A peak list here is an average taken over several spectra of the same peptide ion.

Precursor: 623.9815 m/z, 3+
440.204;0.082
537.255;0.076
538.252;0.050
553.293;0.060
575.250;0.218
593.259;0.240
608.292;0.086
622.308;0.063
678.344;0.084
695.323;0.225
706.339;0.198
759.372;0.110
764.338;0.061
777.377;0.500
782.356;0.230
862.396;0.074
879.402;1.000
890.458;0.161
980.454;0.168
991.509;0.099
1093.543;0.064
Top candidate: HSPSPSLALTPSSASTSSR
Probability: 99%
Modifications: none
Formula: C77H128N24O30
Explained intensity: 96%
Backbone bonds with an ion: 9 of 18
Residues whose order the peaks leave open: H1-S6, S15-R19
Ions assigned: {"537.255": "y5", "608.292": "y6", "695.323": "y7", "782.356": "y8", "879.402": "y9", "440.204": "y9²⁺", "980.454": "y10", "1093.543": "y11", "593.259": "b6", "706.339": "b7", "777.377": "b8", "890.458": "b9", "991.509": "b10", "764.338": "y8-H2O", "575.250": "b6-H2O", "759.372": "b8-H2O", "678.344": "a7", "553.293": "int(PSPSLA)", "538.252": "y5+i"}

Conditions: The sample was taken from Zea mays. Spectra were acquired by CID fragmentation.